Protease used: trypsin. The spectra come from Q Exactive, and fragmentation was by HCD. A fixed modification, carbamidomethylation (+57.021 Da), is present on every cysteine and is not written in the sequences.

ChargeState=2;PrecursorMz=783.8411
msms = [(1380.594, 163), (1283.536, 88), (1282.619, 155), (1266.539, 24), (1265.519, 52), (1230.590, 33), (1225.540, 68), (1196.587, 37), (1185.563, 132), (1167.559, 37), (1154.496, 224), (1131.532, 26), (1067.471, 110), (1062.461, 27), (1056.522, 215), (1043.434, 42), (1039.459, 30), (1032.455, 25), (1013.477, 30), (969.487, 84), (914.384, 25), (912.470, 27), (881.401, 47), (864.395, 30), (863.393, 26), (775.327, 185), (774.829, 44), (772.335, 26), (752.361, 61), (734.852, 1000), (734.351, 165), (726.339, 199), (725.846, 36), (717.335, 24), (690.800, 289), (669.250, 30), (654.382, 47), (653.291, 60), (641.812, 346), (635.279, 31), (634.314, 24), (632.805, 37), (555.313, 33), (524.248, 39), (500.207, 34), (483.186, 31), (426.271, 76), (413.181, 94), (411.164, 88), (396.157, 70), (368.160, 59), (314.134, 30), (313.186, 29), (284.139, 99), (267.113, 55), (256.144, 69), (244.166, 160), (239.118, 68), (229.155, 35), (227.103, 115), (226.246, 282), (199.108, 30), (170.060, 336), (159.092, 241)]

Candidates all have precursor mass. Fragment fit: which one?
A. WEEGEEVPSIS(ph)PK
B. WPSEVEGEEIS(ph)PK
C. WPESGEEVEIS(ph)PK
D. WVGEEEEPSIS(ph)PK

Selected: C, WPESGEEVEIS(ph)PK. Counting the matched b and y ions gives 6 for A, 12 for B, 15 for C and 6 for D.

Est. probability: 0.99
Fragment assignments: y2 at 244.166, y3 at 411.164, y4 at 524.248, y5 at 653.291, y6 at 752.361, y7 at 881.401, y9 at 1067.471, y10 at 1154.496, y11 at 1283.536, y12 at 1380.594, y12++ at 690.800, b2 at 284.139, b3 at 413.181, b8 at 914.384, b9 at 1043.434, y3-H3PO4 at 313.186, y4-H3PO4 at 426.271, y5-H3PO4 at 555.313, y5-H2O at 635.279, y6-H3PO4 at 654.382, y6-H2O at 734.351, y7-H2O at 863.393, y8-H3PO4 at 912.470, y9-H3PO4 at 969.487, y10-H3PO4 at 1056.522, y11-H3PO4 at 1185.563, y11-H2O at 1265.519, y12-H3PO4 at 1282.619, y12-H3PO4++ at 641.812, b11-H3PO4 at 1225.540, a2 at 256.144, precursor-H3PO4++ at 734.852, precursor-H2O++ at 774.829, precursor-NH3++ at 775.327, internal PE-CO at 199.108, internal PE at 227.103, internal PES at 314.134, immonium W at 159.092